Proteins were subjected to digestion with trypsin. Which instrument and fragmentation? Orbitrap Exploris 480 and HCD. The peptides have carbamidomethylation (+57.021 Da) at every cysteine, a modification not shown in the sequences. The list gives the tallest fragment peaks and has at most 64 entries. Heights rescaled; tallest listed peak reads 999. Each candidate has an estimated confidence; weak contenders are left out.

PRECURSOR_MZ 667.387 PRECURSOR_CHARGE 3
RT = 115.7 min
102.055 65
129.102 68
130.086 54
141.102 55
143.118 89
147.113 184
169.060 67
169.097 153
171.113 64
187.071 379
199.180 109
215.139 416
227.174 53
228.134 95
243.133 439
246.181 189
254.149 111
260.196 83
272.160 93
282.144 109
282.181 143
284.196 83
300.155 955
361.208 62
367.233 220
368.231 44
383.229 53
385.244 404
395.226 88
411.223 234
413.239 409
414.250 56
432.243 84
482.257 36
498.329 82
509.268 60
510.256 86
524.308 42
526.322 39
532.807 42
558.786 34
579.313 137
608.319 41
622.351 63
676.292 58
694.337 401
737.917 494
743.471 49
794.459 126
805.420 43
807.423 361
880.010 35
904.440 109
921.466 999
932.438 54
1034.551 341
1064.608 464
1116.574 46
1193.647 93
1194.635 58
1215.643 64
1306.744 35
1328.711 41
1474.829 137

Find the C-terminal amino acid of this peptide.
Lysine (K).

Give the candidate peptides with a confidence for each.
LEGIIPALEPSHAIAEVIK - confident

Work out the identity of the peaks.
m/z 102.055: immonium E
m/z 129.102: y1-H2O
m/z 130.086: y1-NH3
m/z 141.102: internal PA-CO
m/z 143.118: internal GI-CO
m/z 147.113: y1
m/z 169.060: internal EG-H2O
m/z 169.097: internal PA
m/z 171.113: internal GI
m/z 187.071: internal EG
m/z 199.180: internal II-CO
m/z 215.139: a2
m/z 227.174: internal II
m/z 243.133: b2
m/z 260.196: y2
m/z 272.160: a3
m/z 282.144: b3-H2O
m/z 282.181: internal IPA
m/z 284.196: internal GII
m/z 300.155: b3
m/z 385.244: a4
m/z 395.226: b4-H2O
m/z 411.223: internal PALE
m/z 413.239: b4
m/z 498.329: a5
m/z 526.322: b5
m/z 532.807: y10++
m/z 737.917: y14++
m/z 743.471: y7
m/z 794.459: y15++
m/z 1064.608: y10
m/z 1193.647: y11
m/z 1306.744: y12
m/z 1328.711: b13
m/z 1474.829: y14

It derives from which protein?
Tryptophan synthase beta chain (trpB, Q1MND6, Rhizobium johnstonii), residues 354 to 372 (not unique: other genes encoding it, 1).

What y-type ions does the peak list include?
y1, y2, y7, y10, y11, y12, y14 and y15.